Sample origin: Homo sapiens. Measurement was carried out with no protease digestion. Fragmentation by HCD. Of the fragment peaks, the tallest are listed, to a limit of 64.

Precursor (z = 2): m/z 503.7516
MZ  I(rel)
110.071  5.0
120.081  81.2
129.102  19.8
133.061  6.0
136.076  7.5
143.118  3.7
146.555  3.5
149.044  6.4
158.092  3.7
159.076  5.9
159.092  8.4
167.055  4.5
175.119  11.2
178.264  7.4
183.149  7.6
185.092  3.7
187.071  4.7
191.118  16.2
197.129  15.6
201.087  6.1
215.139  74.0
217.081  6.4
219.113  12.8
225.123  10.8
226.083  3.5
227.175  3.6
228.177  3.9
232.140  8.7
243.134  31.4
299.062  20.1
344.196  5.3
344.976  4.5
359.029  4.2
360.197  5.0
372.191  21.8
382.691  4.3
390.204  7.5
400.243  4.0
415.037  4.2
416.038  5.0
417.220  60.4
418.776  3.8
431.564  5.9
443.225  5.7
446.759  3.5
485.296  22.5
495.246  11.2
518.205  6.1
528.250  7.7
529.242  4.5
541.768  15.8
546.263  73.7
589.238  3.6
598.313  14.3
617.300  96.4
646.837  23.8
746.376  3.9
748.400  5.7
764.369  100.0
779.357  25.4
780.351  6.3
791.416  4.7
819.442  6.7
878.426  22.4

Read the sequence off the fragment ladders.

The precursor ion at m/z 503.7516 carries charge 2+, so its neutral mass is 1005.489 Da.

The y ladder begins at 19.018 (water plus a proton) and is read from the C-terminus:
y1 175.119: +156.101 = R
y2 232.140: +57.021 = G
y3 360.197: +128.057 = Q
y4 417.220: +57.023 = G
y5 546.263: +129.043 = E
y6 617.300: +71.037 = A
y7 764.369: +147.069 = F
Intact peptide (MH+) less the final y ion: 242.13 = possibly E + L/I, or K + N

The b series is read from the N-terminus and starts from a proton (1.007):
b2 243.134: +242.127 = possibly E + L/I, or K + N
b3 390.204: +147.070 = F

Partial sequence: [gap 242.127]FAEGQGR.

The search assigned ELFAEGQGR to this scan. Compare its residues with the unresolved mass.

The gap of 242.127 is EL, calculated 242.127.
Its calculated mass is 1005.488 Da, and the precursor gives 1005.489.

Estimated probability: 99%
Marked peaks:
y1: 175.119
y2: 232.140
y3: 360.197
y4: 417.220
y5: 546.263
y6: 617.300
y7: 764.369
y7^2: 382.691
b2: 243.134
b3: 390.204
y1-NH3: 158.092
y5-H2O: 528.250
y5-NH3: 529.242
b2-H2O: 225.123
b3-H2O: 372.191
b4-H2O: 443.225
a2: 215.139
internal-EG-CO: 159.076
internal-EG: 187.071
internal-FA-CO: 191.118
internal-AE: 201.087
internal-FA: 219.113
imm F: 120.081